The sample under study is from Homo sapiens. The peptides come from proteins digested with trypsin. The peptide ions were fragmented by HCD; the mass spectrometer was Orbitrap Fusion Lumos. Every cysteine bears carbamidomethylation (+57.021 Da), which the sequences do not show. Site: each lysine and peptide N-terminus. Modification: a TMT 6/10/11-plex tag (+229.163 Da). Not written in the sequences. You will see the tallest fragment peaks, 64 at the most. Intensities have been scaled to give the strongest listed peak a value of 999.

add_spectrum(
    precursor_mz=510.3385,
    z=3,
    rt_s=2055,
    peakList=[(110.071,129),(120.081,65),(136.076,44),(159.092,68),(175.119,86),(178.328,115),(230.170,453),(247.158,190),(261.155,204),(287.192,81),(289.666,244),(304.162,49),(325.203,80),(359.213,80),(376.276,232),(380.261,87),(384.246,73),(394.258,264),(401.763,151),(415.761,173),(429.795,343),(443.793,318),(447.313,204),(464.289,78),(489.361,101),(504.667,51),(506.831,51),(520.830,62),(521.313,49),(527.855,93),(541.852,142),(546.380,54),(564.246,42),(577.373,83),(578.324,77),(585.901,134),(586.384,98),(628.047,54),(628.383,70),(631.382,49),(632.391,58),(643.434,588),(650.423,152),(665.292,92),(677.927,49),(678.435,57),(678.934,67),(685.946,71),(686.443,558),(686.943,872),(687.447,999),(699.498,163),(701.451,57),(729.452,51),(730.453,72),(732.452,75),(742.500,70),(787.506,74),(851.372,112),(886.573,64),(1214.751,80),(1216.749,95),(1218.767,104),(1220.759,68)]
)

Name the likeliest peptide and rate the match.
1. EAKVPVAK (99%)

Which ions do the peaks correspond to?
tag ion (230.170); b1 (359.213); y1 (376.276); b3++ (394.258); b4++ (443.793); y2 (447.313); precursor-NH3+++ (504.667); b6++ (541.852); y3 (546.380); b7++ (577.373); y7++ (585.901); y4 (643.434); y5 (742.500); b3 (787.506); b4 (886.573)

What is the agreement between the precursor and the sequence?
Calculated m/z 510.3392 implies an error of -1.3 ppm.